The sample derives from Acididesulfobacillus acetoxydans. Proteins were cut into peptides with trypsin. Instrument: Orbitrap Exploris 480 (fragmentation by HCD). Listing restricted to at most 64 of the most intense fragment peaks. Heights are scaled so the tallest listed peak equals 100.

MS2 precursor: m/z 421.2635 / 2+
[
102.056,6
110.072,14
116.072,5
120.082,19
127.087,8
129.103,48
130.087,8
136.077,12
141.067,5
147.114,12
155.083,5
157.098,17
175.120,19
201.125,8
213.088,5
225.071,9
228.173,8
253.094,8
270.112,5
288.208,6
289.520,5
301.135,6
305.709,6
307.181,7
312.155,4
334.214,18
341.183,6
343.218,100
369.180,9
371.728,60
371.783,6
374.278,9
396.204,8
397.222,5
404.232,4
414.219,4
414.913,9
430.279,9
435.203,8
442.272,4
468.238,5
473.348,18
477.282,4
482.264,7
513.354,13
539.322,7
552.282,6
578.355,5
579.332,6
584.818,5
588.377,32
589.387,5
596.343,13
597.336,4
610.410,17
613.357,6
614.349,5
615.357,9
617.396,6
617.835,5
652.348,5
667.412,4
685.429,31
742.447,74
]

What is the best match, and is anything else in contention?
  VGPDVKVK (prob. 0.99)

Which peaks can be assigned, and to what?
147.114 (y1 +K), 374.278 (y3 +KV), 473.348 (y4 +V), 588.377 (y5 +D), 685.429 (y6 +P), 343.218 (y6^2+), 742.447 (y7 +G), 371.728 (y7^2+), 157.098 (b2 +VG), 369.180 (b4 +PD), 596.343 (b6 +VK), 130.087 (y1-NH3), 228.173 (y2-H2O), 667.412 (y6-H2O), 334.214 (y6-H2O^2+), 129.103 (a2), 341.183 (a4), 127.087 (int. GP-CO), 155.083 (int. GP), 213.088 (int. PD), 270.112 (int. GPD), 312.155 (int. PDV), 442.272 (int. DVKV), 539.322 (int. PDVKV)

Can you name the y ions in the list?
y1, y3, y4, y5, y6 and y7.

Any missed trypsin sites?
Yes: after K6 (1 in all).

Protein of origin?
Deoxyribose-phosphate aldolase (deoC, A0A8S0Y0U5), residues 175 to 182.